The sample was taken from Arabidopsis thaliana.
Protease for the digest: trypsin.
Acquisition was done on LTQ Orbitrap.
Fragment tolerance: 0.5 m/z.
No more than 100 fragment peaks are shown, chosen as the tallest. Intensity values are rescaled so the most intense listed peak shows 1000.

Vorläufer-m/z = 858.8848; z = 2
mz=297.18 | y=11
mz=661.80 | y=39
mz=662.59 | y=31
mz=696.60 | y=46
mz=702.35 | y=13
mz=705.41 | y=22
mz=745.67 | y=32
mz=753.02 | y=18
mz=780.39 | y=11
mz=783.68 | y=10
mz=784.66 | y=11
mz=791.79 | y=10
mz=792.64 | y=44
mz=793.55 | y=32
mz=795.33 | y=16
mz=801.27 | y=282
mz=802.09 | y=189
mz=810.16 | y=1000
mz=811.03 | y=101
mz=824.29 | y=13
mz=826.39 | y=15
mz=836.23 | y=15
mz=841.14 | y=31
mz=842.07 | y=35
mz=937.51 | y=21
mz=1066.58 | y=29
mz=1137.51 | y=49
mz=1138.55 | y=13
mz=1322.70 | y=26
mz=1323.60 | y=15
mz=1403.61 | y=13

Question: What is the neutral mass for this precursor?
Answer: Evaluating 2 × (m/z − 1.00728) gives 1715.755 Da.

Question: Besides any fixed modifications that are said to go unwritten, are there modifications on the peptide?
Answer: Yes, as follows: phosphorylation on S3.

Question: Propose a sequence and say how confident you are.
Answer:
* NLS(ph)GKAETMSTNVER (confidence 99%)

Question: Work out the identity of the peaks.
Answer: [(705.41, "y6"), (937.51, "y8"), (1066.58, "y9"), (1137.51, "y10"), (1322.70, "y12"), (661.80, "y12++"), (745.67, "y13++"), (780.39, "b7"), (696.60, "y13-H3PO4++"), (297.18, "b3-H3PO4"), (810.16, "parent-H3PO4++"), (1138.55, "y10 iso1"), (1323.60, "y12 iso1")]